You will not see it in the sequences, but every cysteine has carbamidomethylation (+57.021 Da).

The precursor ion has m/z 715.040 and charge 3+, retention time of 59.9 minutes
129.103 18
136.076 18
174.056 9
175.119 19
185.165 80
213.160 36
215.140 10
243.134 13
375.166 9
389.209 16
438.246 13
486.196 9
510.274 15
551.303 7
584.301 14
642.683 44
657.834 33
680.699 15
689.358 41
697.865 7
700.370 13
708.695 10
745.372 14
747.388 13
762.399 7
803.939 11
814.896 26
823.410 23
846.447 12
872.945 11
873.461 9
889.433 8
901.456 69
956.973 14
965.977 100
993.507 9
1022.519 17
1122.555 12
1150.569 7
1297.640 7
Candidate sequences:
1. VLEGVW[+31.9898]IFYELPNYRGR (90%)
Mods: dioxidation on W6
Monoisotopic mass: 2142.0898 Da
Intensity explained: 67%
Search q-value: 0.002
Source protein: Gamma-crystallin S (CRYGS, P22914)
Position in protein: 132-148
Order taken from the database: W6-I7, Y9-E10, P12-N13, Y14-G16
Peak assignments: immonium Y (136.08) | y1 (175.12) | a2 (185.17) | b2 (213.16) | internal LE-CO (215.14) | internal LE (243.13) | internal GVW[+31.9898] (375.17) | y7(2+) (438.25) | y4 (551.30) | y9(2+) (584.30) | y10(2+) (657.83) | y6-NH3 (745.37) | y6 (762.40) | y12-NH3(2+) (814.90) | y12(2+) (823.41) | y13(2+) (872.95) | y14(2+) (901.46) | y15-H2O(2+) (956.97) | y15(2+) (965.98) | y16(2+) (1022.52) | y9-NH3 (1150.57) | y10-NH3 (1297.64)

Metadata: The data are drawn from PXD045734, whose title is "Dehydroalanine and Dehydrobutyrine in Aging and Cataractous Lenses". Source species: Homo sapiens. For digestion, trypsin was used. MS/MS on Q Exactive, fragmentation by HCD.